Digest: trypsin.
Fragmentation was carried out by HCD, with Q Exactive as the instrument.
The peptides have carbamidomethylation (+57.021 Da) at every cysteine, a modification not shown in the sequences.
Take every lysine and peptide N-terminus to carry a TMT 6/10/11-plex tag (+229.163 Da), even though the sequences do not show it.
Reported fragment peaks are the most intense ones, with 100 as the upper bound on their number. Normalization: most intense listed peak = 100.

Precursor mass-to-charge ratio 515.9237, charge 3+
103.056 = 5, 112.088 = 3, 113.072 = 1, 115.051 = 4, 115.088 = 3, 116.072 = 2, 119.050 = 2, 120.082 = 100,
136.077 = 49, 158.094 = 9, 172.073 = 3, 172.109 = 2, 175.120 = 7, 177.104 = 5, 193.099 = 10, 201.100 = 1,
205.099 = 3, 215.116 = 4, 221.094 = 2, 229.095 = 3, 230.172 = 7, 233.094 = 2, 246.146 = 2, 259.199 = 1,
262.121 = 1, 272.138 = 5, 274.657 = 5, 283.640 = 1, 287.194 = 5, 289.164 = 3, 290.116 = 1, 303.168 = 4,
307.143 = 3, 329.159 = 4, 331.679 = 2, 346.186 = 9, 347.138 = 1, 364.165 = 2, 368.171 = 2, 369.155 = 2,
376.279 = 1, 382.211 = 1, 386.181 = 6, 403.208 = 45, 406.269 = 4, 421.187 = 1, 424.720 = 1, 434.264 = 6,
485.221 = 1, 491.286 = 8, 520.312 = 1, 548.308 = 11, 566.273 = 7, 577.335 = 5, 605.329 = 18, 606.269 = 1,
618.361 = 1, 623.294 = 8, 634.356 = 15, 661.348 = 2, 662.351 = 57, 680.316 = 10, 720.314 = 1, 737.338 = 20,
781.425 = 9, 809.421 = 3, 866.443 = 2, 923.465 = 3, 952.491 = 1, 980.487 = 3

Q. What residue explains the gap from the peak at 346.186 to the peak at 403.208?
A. The observed gap, 57.022, agrees with the residue mass of glycine (G), 57.021.

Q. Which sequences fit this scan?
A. {"GFGGGGFGGGYGGGGR": "near certain, 99%"}

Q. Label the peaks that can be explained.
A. 112.088 (imm. R-NH3) | 115.051 (internal GG) | 120.082 (imm. F) | 136.077 (imm. Y) | 158.094 (y1-NH3+) | 172.073 (internal GGG) | 175.120 (y1+) | 177.104 (internal FG-CO) | 193.099 (internal GY-CO) | 205.099 (internal FG) | 215.116 (y2-NH3+) | 221.094 (internal GY) | 229.095 (internal GGGG) | 230.172 (tag ion) | 259.199 (a1+) | 262.121 (internal FGG) | 272.138 (y3-NH3+) | 283.640 (y6++) | 287.194 (b1+) | 289.164 (y3+) | 329.159 (y4-NH3+) | 346.186 (y4+) | 386.181 (y5-NH3+) | 403.208 (y5+) | 406.269 (a2+) | 434.264 (b2+) | 491.286 (b3+) | 520.312 (a4+) | 548.308 (b4+) | 566.273 (y6+) | 577.335 (a5+) | 605.329 (b5+) | 606.269 (y7-NH3+) | 623.294 (y7+) | 634.356 (a6+) | 662.351 (b6+) | 680.316 (y8+) | 720.314 (y9-NH3+) | 737.338 (y9+) | 781.425 (a7+) | 809.421 (b7+) | 866.443 (b8+) | 923.465 (b9+) | 952.491 (a10+) | 980.487 (b10+)

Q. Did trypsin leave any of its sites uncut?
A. No site was missed.

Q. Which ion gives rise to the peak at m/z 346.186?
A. m/z 346.186 is labelled y4+, which refers to the last 4 residues (GGGR), charge 1+.

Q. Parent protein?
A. Keratin, type II cytoskeletal 1b (Krt77, Q6IFZ6, Mus musculus), residues 100 to 115.